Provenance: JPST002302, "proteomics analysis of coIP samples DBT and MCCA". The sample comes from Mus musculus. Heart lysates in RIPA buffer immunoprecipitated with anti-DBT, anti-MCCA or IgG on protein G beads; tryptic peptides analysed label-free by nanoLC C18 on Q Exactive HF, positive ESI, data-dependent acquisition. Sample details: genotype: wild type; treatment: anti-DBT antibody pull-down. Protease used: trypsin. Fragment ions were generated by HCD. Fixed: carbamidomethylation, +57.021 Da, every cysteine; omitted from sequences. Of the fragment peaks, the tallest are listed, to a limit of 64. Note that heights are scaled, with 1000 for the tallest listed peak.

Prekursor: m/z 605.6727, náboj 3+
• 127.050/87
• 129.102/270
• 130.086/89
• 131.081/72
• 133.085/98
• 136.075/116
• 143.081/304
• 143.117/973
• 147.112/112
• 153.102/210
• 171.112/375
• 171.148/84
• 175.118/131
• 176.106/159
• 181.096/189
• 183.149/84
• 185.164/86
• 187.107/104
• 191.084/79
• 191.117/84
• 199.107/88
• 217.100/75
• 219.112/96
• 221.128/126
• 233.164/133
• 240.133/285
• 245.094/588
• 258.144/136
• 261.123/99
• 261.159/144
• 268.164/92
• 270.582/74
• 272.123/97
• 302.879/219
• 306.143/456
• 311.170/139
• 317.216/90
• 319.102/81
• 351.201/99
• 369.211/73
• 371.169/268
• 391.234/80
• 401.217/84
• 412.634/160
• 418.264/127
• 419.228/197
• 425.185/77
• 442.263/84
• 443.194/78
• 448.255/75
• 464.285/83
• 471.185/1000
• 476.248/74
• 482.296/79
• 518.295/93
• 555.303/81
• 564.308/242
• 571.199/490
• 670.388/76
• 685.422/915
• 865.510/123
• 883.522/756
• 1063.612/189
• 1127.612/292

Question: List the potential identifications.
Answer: GISAFLVPM(+15.99)PTPGLTLGK (confidence 0.99)

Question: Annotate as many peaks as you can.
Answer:
| m/z | ion |
|---|---|
| 143.117 | a2 |
| 685.422 | y7 |
| 883.522 | y9 |
| 245.094 | int. PM(+15.99) |
| 306.143 | int. SAF |
| 171.112 | b2 |
| 1127.612 | y11 |
| 240.133 | b3-H2O |
| 129.102 | y1-H2O |
| 564.308 | y11^2 |
| 153.102 | b2-H2O |
| 419.228 | int. ISAF |
| 1063.612 | y11-CH4SO |
| 181.096 | int. PT-H2O |
| 261.159 | int. FL |
| 311.170 | b4-H2O |
| 258.144 | b3 |
| 233.164 | int. FL-CO |
| 418.264 | y4 |
| 865.510 | y9-H2O |
| 147.112 | y1 |
| 187.107 | y2-NH3 |
| 219.112 | int. AF |
| 268.164 | int. PGL |
| 317.216 | y3 |
| 130.086 | y1-NH3 |
| 199.107 | int. PT |
| 442.263 | y9^2 |
| 191.117 | int. AF-CO |
| 555.303 | y11-H2O^2 |
| 482.296 | int. PGLTL |
| 443.194 | int. PM(+15.99)PT |
| 670.388 | y13^2 |
| 217.100 | int. PM(+15.99)-CO |
| 448.255 | a5 |
| 476.248 | b5 |
| 369.211 | int. TPGL |

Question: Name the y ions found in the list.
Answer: y1, y3, y4, y7, y9, y11 and y13.

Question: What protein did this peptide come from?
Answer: Short-chain specific acyl-CoA dehydrogenase, mitochondrial (Acads, Q07417), residues 209 to 226.